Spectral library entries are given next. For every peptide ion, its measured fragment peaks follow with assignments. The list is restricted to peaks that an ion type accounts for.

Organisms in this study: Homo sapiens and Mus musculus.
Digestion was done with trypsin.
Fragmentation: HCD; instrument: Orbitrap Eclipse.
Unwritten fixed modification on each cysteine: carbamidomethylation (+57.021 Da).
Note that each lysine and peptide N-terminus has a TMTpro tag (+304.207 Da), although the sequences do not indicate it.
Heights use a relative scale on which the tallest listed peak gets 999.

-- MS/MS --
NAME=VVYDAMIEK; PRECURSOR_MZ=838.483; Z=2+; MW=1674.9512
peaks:
(136.08, 68) = Imm-Y
(305.21, 511) = intact tag
(318.11, 45) = int. DAM
(350.13, 59) = int. YDA
(376.29, 527) = a1
(378.17, 51) = int. VYD
(404.28, 999) = b1
(449.20, 42) = int. VYDA
(451.32, 366) = y1
(475.36, 56) = a2
(481.18, 45) = int. YDAM
(503.35, 434) = b2
(562.35, 49) = y2-H2O
(580.36, 198) = y2
(638.42, 41) = a3
(666.42, 135) = b3
(693.45, 114) = y3
(781.44, 470) = b4
(824.48, 106) = y4
(852.48, 229) = b5
(895.52, 95) = y5
(896.53, 100) = y5 isotope
(955.53, 42) = a6
(956.53, 50) = a6 isotope
(983.52, 157) = b6
(984.52, 193) = b6 isotope
(1096.60, 40) = b7
(1173.62, 38) = y7
(1174.62, 52) = y7 isotope
Probability correct: 0.99

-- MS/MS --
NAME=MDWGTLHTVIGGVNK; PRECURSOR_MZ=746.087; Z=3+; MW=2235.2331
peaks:
(159.09, 80) = Imm-W
(305.21, 549) = intact tag
(436.26, 126) = b1
(451.32, 999) = y1
(551.28, 612) = b2
(565.36, 323) = y2
(573.29, 308) = b7²⁺
(614.81, 388) = b8-H2O²⁺
(623.81, 291) = b8²⁺
(664.43, 99) = y3
(721.45, 108) = y4
(737.36, 105) = b3
(778.47, 423) = y5
(794.38, 283) = b4
(867.43, 119) = a5
(877.42, 394) = b5-H2O
(891.56, 227) = y6
(895.43, 784) = b5
(980.52, 163) = a6
(990.50, 257) = b6-H2O
(990.63, 96) = y7
(1008.51, 695) = b6
(1091.67, 78) = y8
Probability correct: 0.99

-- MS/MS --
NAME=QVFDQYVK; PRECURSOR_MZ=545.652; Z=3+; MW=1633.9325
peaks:
(120.08, 612) = Imm-F
(136.08, 547) = Imm-Y
(235.11, 41) = int. FD-CO
(244.09, 87) = int. DQ
(263.10, 134) = int. FD
(305.21, 213) = intact tag
(362.17, 26) = int. VFD
(391.16, 18) = int. FDQ
(405.28, 107) = a1
(433.27, 885) = b1
(451.32, 999) = y1
(504.35, 144) = a2
(515.32, 30) = b2-NH3
(532.34, 714) = b2
(550.39, 427) = y2
(651.42, 50) = a3
(679.41, 172) = b3
(713.45, 116) = y3
(794.44, 256) = b4
(824.48, 27) = y4-NH3
(894.50, 38) = a5
(922.49, 180) = b5
Probability correct: 0.99